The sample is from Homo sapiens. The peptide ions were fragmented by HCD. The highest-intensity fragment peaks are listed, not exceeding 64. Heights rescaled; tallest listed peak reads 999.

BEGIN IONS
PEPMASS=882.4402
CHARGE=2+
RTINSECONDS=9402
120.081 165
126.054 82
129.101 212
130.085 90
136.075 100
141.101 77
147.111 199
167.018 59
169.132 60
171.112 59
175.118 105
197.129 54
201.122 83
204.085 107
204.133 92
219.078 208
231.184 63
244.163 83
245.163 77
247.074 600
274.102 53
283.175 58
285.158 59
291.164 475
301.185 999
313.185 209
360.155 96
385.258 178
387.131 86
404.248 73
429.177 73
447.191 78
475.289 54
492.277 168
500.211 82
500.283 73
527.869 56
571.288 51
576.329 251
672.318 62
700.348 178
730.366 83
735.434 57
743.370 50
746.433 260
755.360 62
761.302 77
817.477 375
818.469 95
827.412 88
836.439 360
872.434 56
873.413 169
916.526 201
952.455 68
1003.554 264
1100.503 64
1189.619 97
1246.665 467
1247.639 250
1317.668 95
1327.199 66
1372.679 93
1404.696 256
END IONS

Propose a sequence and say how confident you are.
DMISAGGESVAGITAISGK
Match probability: 99%

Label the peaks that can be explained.
y1-H2O at 129.101; y1-NH3 at 130.085; y1 at 147.111; y2 at 204.133; a2 at 219.078; b2 at 247.074; int(GES) at 274.102; y3 at 291.164; b3 at 360.155; y4 at 404.248; b4-H2O at 429.177; b4 at 447.191; y5 at 475.289; b5-H2O at 500.211; y6 at 576.329; y8 at 746.433; b8 at 761.302; y9 at 817.477; y10 at 916.526; y11 at 1003.554; y13 at 1189.619; y14 at 1246.665; y15 at 1317.668